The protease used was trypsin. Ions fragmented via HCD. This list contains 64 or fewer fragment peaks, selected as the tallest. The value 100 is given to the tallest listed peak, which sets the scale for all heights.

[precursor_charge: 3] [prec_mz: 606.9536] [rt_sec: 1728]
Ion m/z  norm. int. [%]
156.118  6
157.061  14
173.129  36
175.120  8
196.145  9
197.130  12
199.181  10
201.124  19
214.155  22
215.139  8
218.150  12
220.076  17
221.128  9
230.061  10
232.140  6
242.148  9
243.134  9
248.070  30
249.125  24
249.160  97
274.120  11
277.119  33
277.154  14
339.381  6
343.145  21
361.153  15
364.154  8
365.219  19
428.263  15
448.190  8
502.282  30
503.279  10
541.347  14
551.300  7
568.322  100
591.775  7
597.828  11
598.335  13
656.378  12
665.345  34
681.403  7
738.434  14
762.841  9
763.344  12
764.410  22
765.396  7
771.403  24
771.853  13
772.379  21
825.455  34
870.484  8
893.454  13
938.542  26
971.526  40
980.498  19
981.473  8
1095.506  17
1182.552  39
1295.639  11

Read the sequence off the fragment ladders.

The neutral mass is 1817.839 Da for the 3+ precursor at m/z 606.9536.

y series, reading in from the C-terminus, initial value water plus a proton (19.018):
y2 218.150: +199.132 = maybe A + K; order not shown
y3 365.219: +147.069 = F
y4 502.282: +137.063 = H
y5 665.345: +163.063 = Y
y6 764.410: +99.065 = V
y7 893.454: +129.044 = E
y8 980.498: +87.044 = S
y9 1095.506: +115.008 = D
y10 1182.552: +87.046 = S
y11 1295.639: +113.087 = L/I
What is left from the last y ion to MH+: 523.21 = unidentified residues

Reading, N- to C-terminus: [523.21 Da]LSDSEVYHF[199.132 Da] (unresolved stretches are given as masses). Mass does not tell L from I, so L stands for either.

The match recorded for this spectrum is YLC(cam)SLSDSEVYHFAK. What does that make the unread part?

The gap of 523.21 is YLC(cam)S, calculated 523.210.
The gap of 199.132 is AK, calculated 199.132.
The peptide's calculated mass is 1817.829 Da.

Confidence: 99%
Ions assigned:
* 218.150 = y2
* 365.219 = y3
* 502.282 = y4
* 665.345 = y5
* 764.410 = y6
* 893.454 = y7
* 980.498 = y8
* 1095.506 = y9
* 1182.552 = y10
* 591.775 = y10²⁺
* 1295.639 = y11
* 771.853 = y13²⁺
* 277.154 = b2
* 201.124 = y2-NH3
* 243.134 = y4-NH3²⁺
* 762.841 = y13-H2O²⁺
* 763.344 = y13-NH3²⁺
* 249.160 = a2
* 343.145 = internal-LC(cam)S-H2O
* 361.153 = internal-LC(cam)S
* 448.190 = internal-C(cam)SLS